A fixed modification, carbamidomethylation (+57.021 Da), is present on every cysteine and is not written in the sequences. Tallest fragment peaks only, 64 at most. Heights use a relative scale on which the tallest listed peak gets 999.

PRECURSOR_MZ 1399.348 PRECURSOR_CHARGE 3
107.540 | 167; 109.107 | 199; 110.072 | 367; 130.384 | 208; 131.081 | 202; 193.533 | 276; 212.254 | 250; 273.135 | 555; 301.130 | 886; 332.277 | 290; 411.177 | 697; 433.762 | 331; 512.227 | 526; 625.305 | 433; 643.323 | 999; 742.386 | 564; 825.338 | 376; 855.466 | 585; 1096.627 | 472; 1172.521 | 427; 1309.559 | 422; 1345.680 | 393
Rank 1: HYQTLVIQLPGYPQHQTVTTTEITHHGTCQDVNHNK - 0.60
Neutral mass: 4195.022 Da
Marked peaks:
y2²⁺	131.081
y10	1172.521
y11	1309.559
b2	301.130
b5	643.323
b6	742.386
b7	855.466
b9	1096.627
b3-H2O	411.177
b4-H2O	512.227
b5-H2O	625.305
a2	273.135
imm H	110.072

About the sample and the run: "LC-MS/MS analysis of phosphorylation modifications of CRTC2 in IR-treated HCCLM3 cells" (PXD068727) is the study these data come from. The sample was obtained from Homo sapiens. Recorded for this sample: strain: HCCLM3; material: cells; treatment: ionizing irradiation; extract: CRTC2 pull-down, tryptic digest. Digested with trypsin. Spectra were recorded on Orbitrap Eclipse using HCD fragmentation.